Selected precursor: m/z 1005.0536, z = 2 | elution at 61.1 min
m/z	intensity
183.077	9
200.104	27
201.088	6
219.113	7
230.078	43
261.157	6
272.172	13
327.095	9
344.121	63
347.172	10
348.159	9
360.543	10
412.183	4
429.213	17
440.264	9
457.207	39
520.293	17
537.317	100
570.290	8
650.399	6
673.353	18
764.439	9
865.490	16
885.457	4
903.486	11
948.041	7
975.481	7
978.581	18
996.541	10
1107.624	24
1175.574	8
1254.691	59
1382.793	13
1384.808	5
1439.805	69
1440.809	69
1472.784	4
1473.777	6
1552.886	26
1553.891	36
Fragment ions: 272.172 -> y2 | 440.264 -> y4 | 537.317 -> y5 | 650.399 -> y6 | 764.439 -> y7 | 865.490 -> y8 | 978.581 -> y9 | 1107.624 -> y10 | 1254.691 -> y11 | 1382.793 -> y12 | 1439.805 -> y13 | 1552.886 -> y14 | 230.078 -> b2 | 344.121 -> b3 | 457.207 -> b4 | 570.290 -> b5 | 1472.784 -> b13 | 520.293 -> y5-NH3 | 327.095 -> b3-NH3 | 885.457 -> b8-NH3 | 429.213 -> a4 | 996.541 -> precursor-NH3++ | 1440.809 -> y13 iso1 | 1473.777 -> b13 iso1 | 1553.891 -> y14 iso1
Candidates: {"DNNLLGKFELTNIPPAPR": 0.99}
Elemental formula: C90H145N25O27
Calculated monoisotopic mass: 2008.0742 Da
Intensity explained: 83%
Backbone bonds with an ion: 14 of 17
Organism: Dictyostelium discoideum

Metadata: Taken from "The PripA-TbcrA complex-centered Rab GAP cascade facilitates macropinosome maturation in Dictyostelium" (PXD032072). The sample was taken from Dictyostelium discoideum. Digest: trypsin. Mass spectrometer: Q Exactive. Fragmentation method: HCD.